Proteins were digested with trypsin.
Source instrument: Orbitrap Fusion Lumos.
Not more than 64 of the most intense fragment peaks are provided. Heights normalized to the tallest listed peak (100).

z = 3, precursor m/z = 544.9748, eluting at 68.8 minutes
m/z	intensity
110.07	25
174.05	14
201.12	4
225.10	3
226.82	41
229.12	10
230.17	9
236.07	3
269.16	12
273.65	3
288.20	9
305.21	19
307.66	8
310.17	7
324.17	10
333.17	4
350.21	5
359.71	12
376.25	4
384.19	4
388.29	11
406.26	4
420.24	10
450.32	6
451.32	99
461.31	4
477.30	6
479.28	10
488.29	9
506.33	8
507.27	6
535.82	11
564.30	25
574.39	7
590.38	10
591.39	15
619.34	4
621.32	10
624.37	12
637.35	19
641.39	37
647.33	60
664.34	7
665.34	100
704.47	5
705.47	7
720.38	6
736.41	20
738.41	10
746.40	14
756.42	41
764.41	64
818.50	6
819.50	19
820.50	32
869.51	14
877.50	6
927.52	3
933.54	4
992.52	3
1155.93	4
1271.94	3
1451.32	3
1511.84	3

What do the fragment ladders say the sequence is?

The precursor appears at m/z 544.9748 with charge 3+; its neutral mass is 1631.903 Da.

Here is the y series, read from the C-terminus and starting from water plus a proton (19.018):
y1 451.32: +432.30 = K(+304.21)
y2 641.39: +190.07 = W(+3.99)
y3 756.42: +115.03 = D
y4 869.51: +113.09 = L/I
From the last y ion to the whole peptide (MH+): 763.40 = a gap of unknown composition

Stepping through the b ions from the N-terminus, beginning from a proton (1.007):
b1 420.24: +419.23 = D with the terminal +304.21
b2 507.27: +87.03 = S
b3 564.30: +57.03 = G
b4 665.34: +101.04 = T
b5 764.41: +99.07 = V
b6 877.50: +113.09 = L/I
b7 992.52: +115.02 = D
The gap from the last b ion to the whole peptide (MH+, less water) is 622.38, which corresponds to a gap of unknown composition

The spectrum is assigned to (+304.21)-DSGTVLDW(+3.99)K(+304.21), calculated mass 1631.902 Da. These steps cannot tell L from I.

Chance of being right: 90%
Annotation: TV internal (201.12); LD internal (229.12); cleaved tag (305.21); b1 (420.24); y1 (451.32); a2 (479.28); b2 (507.27); b3 (564.30); y2-NH3 (624.37); a4 (637.35); y2 (641.39); b4-H2O (647.33); b4 (665.34); a5 (736.41); y3-H2O (738.41); b5-H2O (746.40); y3 (756.42); b5 (764.41); y4 (869.51); b6 (877.50); b7 (992.52)